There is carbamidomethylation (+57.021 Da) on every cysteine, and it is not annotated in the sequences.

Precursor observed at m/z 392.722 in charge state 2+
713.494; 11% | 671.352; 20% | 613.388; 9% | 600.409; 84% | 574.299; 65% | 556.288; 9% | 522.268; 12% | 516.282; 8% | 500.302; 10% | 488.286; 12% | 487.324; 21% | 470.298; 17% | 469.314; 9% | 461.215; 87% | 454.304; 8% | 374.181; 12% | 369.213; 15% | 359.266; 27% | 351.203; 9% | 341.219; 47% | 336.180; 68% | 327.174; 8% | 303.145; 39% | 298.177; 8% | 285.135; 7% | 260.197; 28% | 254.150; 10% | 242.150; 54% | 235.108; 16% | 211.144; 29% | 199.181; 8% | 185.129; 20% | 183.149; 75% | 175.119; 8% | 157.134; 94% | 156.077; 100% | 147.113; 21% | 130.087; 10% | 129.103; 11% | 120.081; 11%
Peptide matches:
* LPLSAFH (0.99)
PTMs: none
Molecular formula: C38H57N9O9
Intensity explained: 50%
Precursor neutral mass: 783.429 Da
Termini: one end was not made by the enzyme
Fragment matches: 120.081 = imm(F) | 156.077 = y1 | 183.149 = a2 | 211.144 = b2 | 285.135 = y2-H2O | 298.177 = int PLS | 303.145 = y2 | 327.174 = y6-H2O(2+) | 336.180 = y6(2+) | 369.213 = int PLSA | 374.181 = y3 | 461.215 = y4 | 516.282 = int PLSAF | 556.288 = y5-H2O | 574.299 = y5 | 671.352 = y6

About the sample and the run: Source species: Moorella thermoacetica ATCC 39073. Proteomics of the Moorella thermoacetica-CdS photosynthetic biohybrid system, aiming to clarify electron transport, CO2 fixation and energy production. Recorded for this sample: strain: ATCC 39073. Digestion was done with trypsin. For these measurements the instrument was Orbitrap Fusion Lumos and fragmentation was done by HCD.